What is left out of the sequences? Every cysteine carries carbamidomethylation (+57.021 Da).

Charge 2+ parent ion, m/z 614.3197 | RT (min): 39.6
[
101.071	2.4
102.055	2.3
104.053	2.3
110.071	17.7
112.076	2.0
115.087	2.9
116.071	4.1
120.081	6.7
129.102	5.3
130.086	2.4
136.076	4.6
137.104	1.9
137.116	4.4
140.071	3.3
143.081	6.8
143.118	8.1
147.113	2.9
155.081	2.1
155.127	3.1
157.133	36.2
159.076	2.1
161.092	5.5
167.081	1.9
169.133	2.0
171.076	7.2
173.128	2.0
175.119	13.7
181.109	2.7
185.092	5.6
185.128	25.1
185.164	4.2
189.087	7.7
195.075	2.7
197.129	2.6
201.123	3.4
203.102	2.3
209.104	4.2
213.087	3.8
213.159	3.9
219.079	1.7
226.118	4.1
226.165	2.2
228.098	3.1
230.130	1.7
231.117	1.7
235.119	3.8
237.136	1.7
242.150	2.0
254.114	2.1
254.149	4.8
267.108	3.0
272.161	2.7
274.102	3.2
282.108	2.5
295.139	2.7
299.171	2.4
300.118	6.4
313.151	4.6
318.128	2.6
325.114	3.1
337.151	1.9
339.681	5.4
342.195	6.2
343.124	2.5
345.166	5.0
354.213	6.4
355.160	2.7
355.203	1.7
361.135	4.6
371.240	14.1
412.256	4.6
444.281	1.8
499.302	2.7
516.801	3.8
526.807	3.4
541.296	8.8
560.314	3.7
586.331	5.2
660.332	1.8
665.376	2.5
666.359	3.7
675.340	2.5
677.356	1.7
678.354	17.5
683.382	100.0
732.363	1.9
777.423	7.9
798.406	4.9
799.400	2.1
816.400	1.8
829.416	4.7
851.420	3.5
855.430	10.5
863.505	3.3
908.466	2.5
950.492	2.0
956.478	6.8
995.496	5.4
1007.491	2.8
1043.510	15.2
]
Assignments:
101.071 Q immonium
157.133 a2
159.076 int(TG)
161.092 int(ST-CO)
167.081 int(PS-H2O)
169.133 int(PV-CO)
171.076 int(ST-H2O)
173.128 int(LS-CO)
175.119 y1
185.092 int(PS)
185.128 b2
189.087 int(ST)
197.129 int(PV)
201.123 int(LS)
213.087 int(DP)
226.118 int(QP)
254.149 b3-H2O
272.161 b3
274.102 int(TGD)
282.108 int(DPS-H2O)
295.139 int(PSQ-H2O)
300.118 int(DPS)
313.151 int(PSQ)
342.195 y6²⁺
354.213 y3-NH3
361.135 int(STGD)
371.240 y3
499.302 y4
586.331 y5
665.376 y6-H2O
666.359 y6-NH3
683.382 y6
798.406 y7
855.430 y8
956.478 y9
1043.510 y10
Top hit: ALSTGDPSQPVR
Confidence: 0.99
Modifications: none; Calculated mass: 1226.6255 Da; Error: -0.5 ppm; Backbone bonds with an ion: 9 of 11; Protein match: Inosine triphosphate pyrophosphatase (ITPA, Q9BY32); Taxon: Homo sapiens; Measured neutral mass: 1226.625 Da

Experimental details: The sample comes from Homo sapiens. Sample conditions: material: breast tumour tissue (FFPE) spiked with super-SILAC mix. Ion dissociation was performed by HCD.